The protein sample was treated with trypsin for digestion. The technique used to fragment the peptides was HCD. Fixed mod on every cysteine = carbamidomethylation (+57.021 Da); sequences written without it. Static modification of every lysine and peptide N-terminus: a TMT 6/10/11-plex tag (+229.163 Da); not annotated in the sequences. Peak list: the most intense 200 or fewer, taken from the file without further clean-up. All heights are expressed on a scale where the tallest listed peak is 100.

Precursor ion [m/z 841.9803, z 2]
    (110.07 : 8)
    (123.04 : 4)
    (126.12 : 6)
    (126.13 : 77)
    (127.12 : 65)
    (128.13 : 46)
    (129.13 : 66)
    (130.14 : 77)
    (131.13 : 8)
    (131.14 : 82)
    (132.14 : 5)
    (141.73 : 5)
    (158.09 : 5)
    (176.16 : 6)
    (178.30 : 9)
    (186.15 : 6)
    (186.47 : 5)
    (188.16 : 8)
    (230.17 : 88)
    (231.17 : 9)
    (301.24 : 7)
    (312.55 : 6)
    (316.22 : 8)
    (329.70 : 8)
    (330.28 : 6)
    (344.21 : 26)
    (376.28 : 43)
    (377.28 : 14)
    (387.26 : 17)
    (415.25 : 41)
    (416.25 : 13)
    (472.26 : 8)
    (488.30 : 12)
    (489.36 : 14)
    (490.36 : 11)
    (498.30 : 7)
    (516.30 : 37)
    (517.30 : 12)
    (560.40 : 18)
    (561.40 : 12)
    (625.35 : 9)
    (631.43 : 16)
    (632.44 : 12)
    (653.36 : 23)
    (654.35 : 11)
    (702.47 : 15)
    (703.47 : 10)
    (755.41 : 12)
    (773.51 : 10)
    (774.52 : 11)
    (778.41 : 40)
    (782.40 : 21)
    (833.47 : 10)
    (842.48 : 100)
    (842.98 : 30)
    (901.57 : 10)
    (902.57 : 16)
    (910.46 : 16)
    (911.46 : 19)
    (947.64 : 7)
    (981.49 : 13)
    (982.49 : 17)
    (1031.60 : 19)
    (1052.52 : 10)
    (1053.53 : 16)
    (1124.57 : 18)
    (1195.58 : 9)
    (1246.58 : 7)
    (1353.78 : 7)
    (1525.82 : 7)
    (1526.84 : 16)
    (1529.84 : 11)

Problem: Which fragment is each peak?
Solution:
376.28,y1
489.36,y2
560.40,y3
631.43,y4
702.47,y5
773.51,y6
387.26,y6++
901.57,y7
344.21,b1
415.25,b2
516.30,b3
653.36,b4
782.40,b5
910.46,b6
981.49,b7
1052.52,b8
316.22,a1
488.30,a3
833.47,precursor-NH3++
110.07,immonium H
230.17,whole tag
126.12,reporter
126.13,reporter
127.12,reporter
128.13,reporter
129.13,reporter
130.14,reporter
131.14,reporter
132.14,reporter isotope
231.17,whole tag isotope
377.28,y1 isotope
416.25,b2 isotope
517.30,b3 isotope
654.35,b4 isotope
703.47,y5 isotope

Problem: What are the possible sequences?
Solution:
* NATHEQAAAALK, 99%

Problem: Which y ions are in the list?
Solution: y1, y2, y3, y4, y5, y6 and y7.

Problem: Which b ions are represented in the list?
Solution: b1, b2, b3, b4, b5, b6, b7 and b8.

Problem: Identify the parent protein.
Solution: Disks large homolog 3 (DLG3, Q92796, Homo sapiens), residues 442 to 453 (other genes whose proteins hold it: 1).

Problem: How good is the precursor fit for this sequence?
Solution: We calculate m/z 841.9831, so the error is -3.4 ppm.